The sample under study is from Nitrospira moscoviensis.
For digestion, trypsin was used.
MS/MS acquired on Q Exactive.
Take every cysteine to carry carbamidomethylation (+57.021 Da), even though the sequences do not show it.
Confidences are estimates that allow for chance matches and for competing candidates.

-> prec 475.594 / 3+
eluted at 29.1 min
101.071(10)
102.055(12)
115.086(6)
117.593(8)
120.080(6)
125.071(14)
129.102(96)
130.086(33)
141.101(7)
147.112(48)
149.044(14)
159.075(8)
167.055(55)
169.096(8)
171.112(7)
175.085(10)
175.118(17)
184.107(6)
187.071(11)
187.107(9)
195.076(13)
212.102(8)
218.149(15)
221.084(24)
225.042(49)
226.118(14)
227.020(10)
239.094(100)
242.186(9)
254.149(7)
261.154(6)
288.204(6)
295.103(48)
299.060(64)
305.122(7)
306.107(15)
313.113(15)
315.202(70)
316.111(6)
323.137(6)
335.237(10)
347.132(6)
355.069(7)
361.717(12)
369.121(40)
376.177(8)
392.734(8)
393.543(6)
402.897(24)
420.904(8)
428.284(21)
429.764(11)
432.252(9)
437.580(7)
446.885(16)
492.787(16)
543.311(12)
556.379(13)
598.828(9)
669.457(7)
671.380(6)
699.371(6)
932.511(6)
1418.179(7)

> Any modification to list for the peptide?
No, there is none to report.

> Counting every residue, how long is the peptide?
Peptide length = 13 residues.

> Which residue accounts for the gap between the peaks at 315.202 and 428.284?
Between the peaks lies a gap of 113.082, matching leucine or isoleucine (L/I), for which the residue mass is 113.084.

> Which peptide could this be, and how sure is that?
1. NPQTGEEIKIPAK [99%]

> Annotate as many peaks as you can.
147.112: y1, 218.149: y2, 315.202: y3, 428.284: y4, 556.379: y5, 669.457: y6, 335.237: y6++, 492.787: y9++, 543.311: y10++, 437.580: y12+++, 212.102: b2, 129.102: y1-H2O, 130.086: y1-NH3, 598.828: y11-NH3++, 195.076: b2-NH3, 323.137: b3-NH3, 184.107: a2, 316.111: internal-GEE, 101.071: Imm-Q, 102.055: Imm-E